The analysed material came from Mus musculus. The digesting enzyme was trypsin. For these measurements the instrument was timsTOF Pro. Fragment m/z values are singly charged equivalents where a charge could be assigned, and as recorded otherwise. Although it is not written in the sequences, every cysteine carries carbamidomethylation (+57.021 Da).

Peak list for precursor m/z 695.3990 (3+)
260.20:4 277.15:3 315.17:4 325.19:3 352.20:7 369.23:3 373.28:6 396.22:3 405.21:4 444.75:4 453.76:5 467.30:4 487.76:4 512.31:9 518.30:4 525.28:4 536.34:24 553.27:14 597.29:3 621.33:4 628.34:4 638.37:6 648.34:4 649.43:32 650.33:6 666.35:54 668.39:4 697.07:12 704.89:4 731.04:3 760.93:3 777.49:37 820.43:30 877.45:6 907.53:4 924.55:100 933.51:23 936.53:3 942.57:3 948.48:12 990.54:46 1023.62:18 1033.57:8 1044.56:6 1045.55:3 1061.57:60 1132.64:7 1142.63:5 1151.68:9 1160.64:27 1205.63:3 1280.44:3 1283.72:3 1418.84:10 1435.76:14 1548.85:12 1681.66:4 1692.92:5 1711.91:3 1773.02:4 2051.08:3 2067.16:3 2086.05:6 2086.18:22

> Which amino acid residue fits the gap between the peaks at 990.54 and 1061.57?
The separation is 71.03, consistent with alanine (A) at residue mass 71.04.

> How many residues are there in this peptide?
19 residues long.

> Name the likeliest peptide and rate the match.
  NSLTHIPGIGAVFQIYIIK (prob. 0.99)

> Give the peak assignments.
924.55 is y7, 1061.57 is b11, 666.35 is b6, 990.54 is b10, 777.49 is y6, 649.43 is y5, 820.43 is b8, 1160.64 is b12, 536.34 is y4, 933.51 is b9, 1023.62 is y8, 1435.76 is b14, 553.27 is b5, 1548.85 is b15, 1418.84 is y13, 512.31 is y8^2, 1151.68 is y10, 1033.57 is a11, 352.20 is int LTH, 1132.64 is a12, 373.28 is y3, 1142.63 is b12-H2O, 518.30 is int QIYI, 525.28 is a5, 648.34 is b6-H2O, 907.53 is y7-NH3, 405.21 is int QIY, 260.20 is y2, 315.17 is b3, 325.19 is int PGIG, 277.15 is int IY, 396.22 is int PGIGA, 1711.91 is b16

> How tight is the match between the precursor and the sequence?
Since the calculated m/z is 695.4016, the error works out to -3.8 ppm.

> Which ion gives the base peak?
mz=924.55; ion=y7; description=the last 7 residues (FQIYIIK), charge 1+